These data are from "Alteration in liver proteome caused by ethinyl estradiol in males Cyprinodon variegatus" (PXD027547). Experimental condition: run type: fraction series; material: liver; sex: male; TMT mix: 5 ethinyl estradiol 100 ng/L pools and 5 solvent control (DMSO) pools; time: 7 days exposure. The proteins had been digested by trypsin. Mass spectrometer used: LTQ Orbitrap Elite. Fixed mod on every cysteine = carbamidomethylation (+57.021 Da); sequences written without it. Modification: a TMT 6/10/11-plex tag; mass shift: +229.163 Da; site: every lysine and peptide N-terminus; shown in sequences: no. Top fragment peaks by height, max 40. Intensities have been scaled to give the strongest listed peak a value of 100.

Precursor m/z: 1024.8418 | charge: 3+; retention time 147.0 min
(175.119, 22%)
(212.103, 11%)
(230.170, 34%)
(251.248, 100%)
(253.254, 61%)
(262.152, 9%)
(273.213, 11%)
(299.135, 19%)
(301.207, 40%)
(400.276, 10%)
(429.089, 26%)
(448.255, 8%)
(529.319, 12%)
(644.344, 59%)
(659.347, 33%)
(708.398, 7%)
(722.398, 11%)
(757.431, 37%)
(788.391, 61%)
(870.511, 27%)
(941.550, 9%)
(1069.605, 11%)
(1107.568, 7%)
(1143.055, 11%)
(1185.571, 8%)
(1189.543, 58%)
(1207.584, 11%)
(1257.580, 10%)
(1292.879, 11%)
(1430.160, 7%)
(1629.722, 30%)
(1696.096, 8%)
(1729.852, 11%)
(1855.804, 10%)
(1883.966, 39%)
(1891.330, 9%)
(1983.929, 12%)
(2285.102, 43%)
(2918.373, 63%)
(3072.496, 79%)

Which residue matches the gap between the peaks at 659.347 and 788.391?
Here the gap is 129.044, a match for glutamate (E) with its residue mass of 129.043.

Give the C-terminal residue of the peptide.
R, that is, arginine.

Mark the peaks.
* 175.119 = y1
* 212.103 = int(PN)
* 230.170 = intact tag
* 262.152 = y2
* 273.213 = a1
* 299.135 = int(PNS)
* 301.207 = b1
* 400.276 = b2
* 448.255 = y4
* 529.319 = b3
* 644.344 = b4
* 659.347 = y6
* 722.398 = b11^2
* 757.431 = b5
* 788.391 = y7
* 870.511 = b6
* 941.550 = b7
* 1069.605 = b8
* 1143.055 = b19^2
* 1189.543 = y11
* 1207.584 = b20^2
* 1629.722 = y15
* 1883.966 = b15
* 2285.102 = b19
* 3072.496 = parent

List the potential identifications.
#1 AVEDLLAQMSRPEVDAQSDEPNSVSR [near certain, 99%]

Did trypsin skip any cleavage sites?
Count: 0.